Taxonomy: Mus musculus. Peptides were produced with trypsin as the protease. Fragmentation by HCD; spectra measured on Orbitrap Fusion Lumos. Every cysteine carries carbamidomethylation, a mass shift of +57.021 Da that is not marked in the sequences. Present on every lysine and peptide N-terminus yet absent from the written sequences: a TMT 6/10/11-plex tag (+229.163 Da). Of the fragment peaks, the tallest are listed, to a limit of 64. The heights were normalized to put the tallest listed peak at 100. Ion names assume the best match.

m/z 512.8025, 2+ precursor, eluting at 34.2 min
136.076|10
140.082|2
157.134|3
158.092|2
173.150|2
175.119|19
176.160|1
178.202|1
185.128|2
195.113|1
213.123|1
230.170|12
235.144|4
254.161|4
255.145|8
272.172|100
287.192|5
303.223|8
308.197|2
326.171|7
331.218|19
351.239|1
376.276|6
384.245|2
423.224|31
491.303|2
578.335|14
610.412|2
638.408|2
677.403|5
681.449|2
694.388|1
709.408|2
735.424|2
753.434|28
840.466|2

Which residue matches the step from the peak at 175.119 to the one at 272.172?
A gap of 97.053 fits proline (P), residue mass 97.053.

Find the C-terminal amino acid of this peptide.
That is arginine (R).

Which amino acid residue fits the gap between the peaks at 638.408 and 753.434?
With a residue mass of 115.027, aspartate (D) matches the gap of 115.026.

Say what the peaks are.
175.119  y1 +R
272.172  y2 +P
694.388  y6
331.218  b1 +T
638.408  b4 +PPL
753.434  b5 +D
158.092  y1-NH3
254.161  y2-H2O
255.145  y2-NH3
735.424  b5-H2O
303.223  a1
610.412  a4
195.113  internal PP
308.197  internal PPL
326.171  internal PLD
423.224  internal PPLD
230.170  whole tag

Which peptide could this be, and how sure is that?
TPPLDPR
Certainty: probable
Runners-up: none

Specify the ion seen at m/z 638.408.
The peak at m/z 638.408 is b4: the first 4 residues (TPPL), charge 1+.

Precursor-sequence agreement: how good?
Theory gives m/z 512.8031; the error is then -1.1 ppm.